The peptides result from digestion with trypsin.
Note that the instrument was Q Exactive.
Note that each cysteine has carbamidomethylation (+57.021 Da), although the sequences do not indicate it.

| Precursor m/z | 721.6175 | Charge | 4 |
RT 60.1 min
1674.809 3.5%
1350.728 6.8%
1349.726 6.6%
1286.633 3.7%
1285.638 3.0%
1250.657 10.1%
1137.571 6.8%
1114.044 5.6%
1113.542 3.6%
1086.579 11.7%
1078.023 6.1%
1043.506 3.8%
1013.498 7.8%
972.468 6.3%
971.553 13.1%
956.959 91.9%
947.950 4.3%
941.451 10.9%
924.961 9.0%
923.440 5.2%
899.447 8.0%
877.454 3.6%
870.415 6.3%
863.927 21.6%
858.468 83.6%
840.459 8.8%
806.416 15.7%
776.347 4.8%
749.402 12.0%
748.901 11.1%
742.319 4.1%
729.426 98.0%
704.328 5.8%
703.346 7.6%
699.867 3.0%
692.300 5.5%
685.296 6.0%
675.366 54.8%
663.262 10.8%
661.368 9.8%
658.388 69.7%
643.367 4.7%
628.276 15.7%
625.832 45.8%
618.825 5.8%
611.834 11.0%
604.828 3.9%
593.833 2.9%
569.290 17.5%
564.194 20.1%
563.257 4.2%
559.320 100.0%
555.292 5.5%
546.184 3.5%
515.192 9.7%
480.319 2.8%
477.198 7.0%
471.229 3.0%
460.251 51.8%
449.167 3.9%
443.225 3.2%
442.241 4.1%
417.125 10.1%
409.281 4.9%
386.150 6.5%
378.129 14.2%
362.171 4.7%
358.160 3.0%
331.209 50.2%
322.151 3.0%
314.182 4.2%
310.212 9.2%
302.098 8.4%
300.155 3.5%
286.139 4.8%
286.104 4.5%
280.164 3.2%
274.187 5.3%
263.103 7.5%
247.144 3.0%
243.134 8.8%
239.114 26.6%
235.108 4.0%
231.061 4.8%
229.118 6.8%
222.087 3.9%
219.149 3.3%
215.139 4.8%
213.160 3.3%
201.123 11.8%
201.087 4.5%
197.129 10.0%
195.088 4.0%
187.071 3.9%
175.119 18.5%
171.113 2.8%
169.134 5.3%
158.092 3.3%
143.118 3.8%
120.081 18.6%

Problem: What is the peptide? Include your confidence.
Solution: THM[Oxidation]ELGGKAPVIVFDDADIEAVVEGVR (0.99)

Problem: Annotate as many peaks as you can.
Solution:
y1 175.119
y2 274.187
y3 331.209
y4 460.251
y5 559.320
y5²⁺ 280.164
y6 658.388
y7 729.426
y8 858.468
y9 971.553
y10 1086.579
b2 239.114
b3 386.150
b4 515.192
b5 628.276
b6 685.296
b7 742.319
b8 870.415
b9 941.451
b9²⁺ 471.229
b11 1137.571
b11²⁺ 569.290
b12 1250.657
b12²⁺ 625.832
b13 1349.726
b13²⁺ 675.366
b14²⁺ 748.901
b15²⁺ 806.416
b16²⁺ 863.927
b17²⁺ 899.447
b18²⁺ 956.959
b19²⁺ 1013.498
b20²⁺ 1078.023
b21²⁺ 1113.542
y1-NH3 158.092
y3-NH3 314.182
y4-H2O 442.241
y4-NH3 443.225
y8-H2O 840.459
b3-CH4SO 322.151
b9-CH4SO 877.454
b9-H2O 923.440
b18-H2O²⁺ 947.950
internal LG-CO 143.118
internal PV-CO 169.134
internal LG 171.113
internal DA 187.071
internal PV 197.129
internal EA 201.087
internal DI-CO 201.123
internal VI 213.160
internal EL-CO 215.139
internal VF-CO 219.149
internal DI 229.118
internal DD 231.061
internal FD-CO 235.108
internal EL 243.134
internal VF 247.144
internal FD 263.103
internal VEG 286.139
internal ELG 300.155
internal DDA 302.098
internal PVI 310.212
internal DIE 358.160
internal VFD 362.171
internal FDD 378.129
internal PVIV 409.281
internal DDAD 417.125
internal FDDA 449.167
internal VFDD 477.198
imm. F 120.081
b14²⁺ 13C 749.402
b21²⁺ 13C 1114.044
b13 13C 1350.728

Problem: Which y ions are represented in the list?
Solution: y1, y2, y3, y4, y5, y6, y7, y8, y9 and y10.

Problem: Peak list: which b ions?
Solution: b2, b3, b4, b5, b6, b7, b8, b9, b11, b12, b13, b14, b15, b16, b17, b18, b19, b20 and b21.